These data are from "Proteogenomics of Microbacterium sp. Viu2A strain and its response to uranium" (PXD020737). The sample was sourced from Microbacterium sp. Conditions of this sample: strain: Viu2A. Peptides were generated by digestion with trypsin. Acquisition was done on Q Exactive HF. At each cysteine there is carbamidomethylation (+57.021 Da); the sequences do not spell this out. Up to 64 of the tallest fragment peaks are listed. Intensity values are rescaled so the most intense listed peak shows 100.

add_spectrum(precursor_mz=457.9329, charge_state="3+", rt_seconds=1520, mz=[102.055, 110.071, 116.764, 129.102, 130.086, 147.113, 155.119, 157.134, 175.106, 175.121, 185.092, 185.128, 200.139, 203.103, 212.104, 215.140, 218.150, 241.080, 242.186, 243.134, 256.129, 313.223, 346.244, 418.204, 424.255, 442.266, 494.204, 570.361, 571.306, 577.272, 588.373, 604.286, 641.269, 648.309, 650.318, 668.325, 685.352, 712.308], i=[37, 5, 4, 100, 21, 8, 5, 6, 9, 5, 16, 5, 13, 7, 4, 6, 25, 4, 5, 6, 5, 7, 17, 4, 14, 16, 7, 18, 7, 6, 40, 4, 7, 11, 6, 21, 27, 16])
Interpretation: KALEENVELKAK
Estimated probability: 0.99
Formula: C60H106N16O20
Intensity explained: 76%
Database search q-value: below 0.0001
Peak labels:
y1+ +K 147.11
y2+ +A 218.15
y3+ +K 346.24
y5+ +EL 588.37
b2+ +KA 200.14
b3+ +L 313.22
b4+ +E 442.27
b5+ +E 571.31
b6+ +N 685.35
y1-H2O+ 129.10
y1-NH3+ 130.09
y5-H2O+ 570.36
b4-H2O+ 424.26
b6-NH3+ 668.33
internal-AL-CO 157.13
internal-AL 185.13
internal-LE-CO 215.14
internal-LK 242.19
internal-LE 243.13
immonium E 102.06